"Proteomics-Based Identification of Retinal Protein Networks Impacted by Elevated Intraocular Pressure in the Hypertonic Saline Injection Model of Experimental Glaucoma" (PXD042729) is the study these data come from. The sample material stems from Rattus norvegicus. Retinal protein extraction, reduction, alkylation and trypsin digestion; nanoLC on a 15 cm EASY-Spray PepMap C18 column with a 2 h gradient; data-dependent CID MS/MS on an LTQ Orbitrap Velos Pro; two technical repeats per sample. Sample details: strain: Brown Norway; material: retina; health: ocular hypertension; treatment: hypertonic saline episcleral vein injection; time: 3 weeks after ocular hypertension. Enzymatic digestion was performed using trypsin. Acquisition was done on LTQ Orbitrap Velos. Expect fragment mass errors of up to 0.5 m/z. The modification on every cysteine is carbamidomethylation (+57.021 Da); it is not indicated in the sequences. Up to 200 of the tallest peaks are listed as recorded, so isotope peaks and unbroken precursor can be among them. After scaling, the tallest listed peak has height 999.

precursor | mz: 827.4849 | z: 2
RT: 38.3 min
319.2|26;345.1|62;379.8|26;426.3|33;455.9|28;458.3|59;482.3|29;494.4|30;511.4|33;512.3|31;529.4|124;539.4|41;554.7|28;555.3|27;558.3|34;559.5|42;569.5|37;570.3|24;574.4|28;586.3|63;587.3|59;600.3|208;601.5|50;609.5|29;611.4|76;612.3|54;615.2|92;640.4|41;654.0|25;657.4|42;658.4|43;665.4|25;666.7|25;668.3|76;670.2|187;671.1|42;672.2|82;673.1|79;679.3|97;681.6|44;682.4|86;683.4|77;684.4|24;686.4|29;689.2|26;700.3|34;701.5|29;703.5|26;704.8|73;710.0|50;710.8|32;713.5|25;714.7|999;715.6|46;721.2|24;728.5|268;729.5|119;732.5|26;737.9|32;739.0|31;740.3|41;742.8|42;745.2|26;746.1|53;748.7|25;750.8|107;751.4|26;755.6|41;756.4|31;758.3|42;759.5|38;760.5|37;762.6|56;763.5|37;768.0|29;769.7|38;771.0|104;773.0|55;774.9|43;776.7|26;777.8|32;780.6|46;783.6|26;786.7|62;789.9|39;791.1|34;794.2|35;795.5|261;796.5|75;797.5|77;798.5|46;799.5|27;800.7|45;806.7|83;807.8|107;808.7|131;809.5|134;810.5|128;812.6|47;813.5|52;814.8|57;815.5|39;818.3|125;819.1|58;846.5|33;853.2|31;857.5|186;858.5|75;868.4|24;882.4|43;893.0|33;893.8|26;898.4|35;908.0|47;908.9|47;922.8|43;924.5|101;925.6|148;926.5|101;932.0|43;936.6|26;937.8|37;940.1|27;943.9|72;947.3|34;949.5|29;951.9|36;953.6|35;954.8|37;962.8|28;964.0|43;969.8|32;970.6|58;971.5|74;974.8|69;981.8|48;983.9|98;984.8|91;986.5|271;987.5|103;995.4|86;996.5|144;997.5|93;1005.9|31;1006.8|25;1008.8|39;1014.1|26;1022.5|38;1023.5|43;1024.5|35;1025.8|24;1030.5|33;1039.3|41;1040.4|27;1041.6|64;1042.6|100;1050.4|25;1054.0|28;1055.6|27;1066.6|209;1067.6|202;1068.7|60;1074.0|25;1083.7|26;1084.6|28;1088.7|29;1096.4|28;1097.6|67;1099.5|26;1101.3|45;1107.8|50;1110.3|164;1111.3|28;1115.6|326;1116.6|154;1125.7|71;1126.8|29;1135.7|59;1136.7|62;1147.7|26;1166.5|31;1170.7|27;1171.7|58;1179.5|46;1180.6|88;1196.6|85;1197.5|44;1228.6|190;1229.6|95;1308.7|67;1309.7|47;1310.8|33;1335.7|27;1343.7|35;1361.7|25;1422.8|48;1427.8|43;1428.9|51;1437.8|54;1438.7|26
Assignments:
345.1  y3 +LGR
458.3  y4 +L
529.4  y5 +A
600.3  y6 +A
728.5  y7 +K
857.5  y8 +E
986.5  y9 +E
1115.6  y10 +E
1228.6  y11 +L
615.2  y11++
1427.8  y13 +AQ
714.7  y13++
771.0  y14++ +I
426.3  b4
539.4  b5 +L
668.3  b6 +E
797.5  b7 +E
1125.7  b10 +EKA
1196.6  b11 +A
1422.8  b13 +LL
601.5  y6 isotope
729.5  y7 isotope
798.5  b7 isotope
858.5  y8 isotope
987.5  y9 isotope
1116.6  y10 isotope
1126.8  b10 isotope
1197.5  b11 isotope
1229.6  y11 isotope
First choice: LIAQLEEEKAALLGR - 90%
Chemical formula: C73H128N20O23; Calculated monoisotopic mass: 1652.9461 Da; Explained intensity: 32%; Measured neutral mass: 1652.955 Da; Residues whose order the peaks leave open: A3-Q4, G14-R15